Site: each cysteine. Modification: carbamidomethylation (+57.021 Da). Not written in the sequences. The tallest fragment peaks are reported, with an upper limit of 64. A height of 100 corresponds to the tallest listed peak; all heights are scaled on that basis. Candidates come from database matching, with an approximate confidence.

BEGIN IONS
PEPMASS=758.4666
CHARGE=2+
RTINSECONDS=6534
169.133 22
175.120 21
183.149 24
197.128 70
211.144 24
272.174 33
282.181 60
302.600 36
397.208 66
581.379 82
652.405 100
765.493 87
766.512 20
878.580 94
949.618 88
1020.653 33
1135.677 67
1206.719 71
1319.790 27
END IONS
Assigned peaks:
ion	m/z
y1	175.12
y2	272.17
y5	581.38
y6	652.41
y7	765.49
y8	878.58
y9	949.62
y10	1020.65
y11	1135.68
y12	1206.72
y13	1319.79
b2	197.13
a2	169.13
int. PL-CO	183.15
int. PL	211.14
int. PLA	282.18
int. PLAD	397.21
Possible peptides:
1. VPLADAALLAPVIPR [confident]
Mods: none | Molecular formula: C71H122N18O18 | Theoretical neutral mass: 1514.9184 Da | Error: +0.1 ppm | Order not shown by the fragments: V1-P2, P11-I13

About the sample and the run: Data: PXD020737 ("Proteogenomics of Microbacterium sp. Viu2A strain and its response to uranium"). The biological material was derived from Microbacterium sp. Sample conditions: strain: Viu2A. Digestion of the proteins employed trypsin. The mass spectrometer was Q Exactive HF.